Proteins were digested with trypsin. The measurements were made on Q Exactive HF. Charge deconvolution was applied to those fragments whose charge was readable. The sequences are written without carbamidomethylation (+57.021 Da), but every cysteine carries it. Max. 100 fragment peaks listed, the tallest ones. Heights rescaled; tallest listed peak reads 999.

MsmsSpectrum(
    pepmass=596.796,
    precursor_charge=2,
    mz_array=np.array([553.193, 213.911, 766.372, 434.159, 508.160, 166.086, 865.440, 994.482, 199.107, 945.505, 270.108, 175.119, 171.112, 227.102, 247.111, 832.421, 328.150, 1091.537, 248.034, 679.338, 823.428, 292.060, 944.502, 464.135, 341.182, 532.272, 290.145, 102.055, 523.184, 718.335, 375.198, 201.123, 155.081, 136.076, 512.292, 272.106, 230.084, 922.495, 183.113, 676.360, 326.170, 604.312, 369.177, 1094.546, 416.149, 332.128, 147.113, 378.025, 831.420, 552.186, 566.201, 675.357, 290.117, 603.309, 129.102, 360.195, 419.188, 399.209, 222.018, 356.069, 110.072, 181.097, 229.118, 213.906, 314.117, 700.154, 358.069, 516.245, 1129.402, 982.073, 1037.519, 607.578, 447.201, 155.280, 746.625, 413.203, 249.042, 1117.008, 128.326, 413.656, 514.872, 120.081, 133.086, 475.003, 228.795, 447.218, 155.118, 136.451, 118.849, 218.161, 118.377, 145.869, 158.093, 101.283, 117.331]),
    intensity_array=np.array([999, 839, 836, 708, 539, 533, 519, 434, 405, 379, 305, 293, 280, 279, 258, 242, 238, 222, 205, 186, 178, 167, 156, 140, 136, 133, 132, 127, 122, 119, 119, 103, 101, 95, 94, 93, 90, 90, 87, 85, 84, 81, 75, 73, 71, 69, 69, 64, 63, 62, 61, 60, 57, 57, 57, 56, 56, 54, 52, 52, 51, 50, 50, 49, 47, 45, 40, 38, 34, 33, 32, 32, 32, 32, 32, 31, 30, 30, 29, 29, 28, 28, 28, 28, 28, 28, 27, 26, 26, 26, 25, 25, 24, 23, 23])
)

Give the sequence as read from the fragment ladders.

Given a precursor m/z of 596.796 and a charge of 2+, the neutral mass equals 1191.577 Da.

The y ladder begins at 19.018 (water plus a proton) and is read from the C-terminus:
y1 175.119: +156.101 = R
y2 290.145: +115.026 = D
y3 419.188: +129.043 = E
y4 532.272: +113.084 = L/I
y5 679.338: +147.066 = F
y6 766.372: +87.034 = S
y7 865.440: +99.068 = V
y8 994.482: +129.042 = E
y9 1091.537: +97.055 = P
Taking the last y ion from MH+ leaves 101.05 = T

The b ladder begins at 1.007 (a proton) and is read from the N-terminus:
b2 199.107: +198.100 = possibly P + T
b3 328.150: +129.043 = E

Result: TPEVSFLEDR, 1191.577 Da (calculated). These steps cannot tell L from I.

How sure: 0.99
Assignments: 102.055 is imm(E) | 120.081 is imm(F) | 158.093 is y1-NH3+ | 171.112 is a2+ | 175.119 is y1+ | 181.097 is b2-H2O+ | 199.107 is b2+ | 290.145 is y2+ | 326.170 is internal PEV | 328.150 is b3+ | 413.203 is internal PEVS | 419.188 is y3+ | 532.272 is y4+ | 679.338 is y5+ | 766.372 is y6+ | 865.440 is y7+ | 994.482 is y8+ | 1091.537 is y9+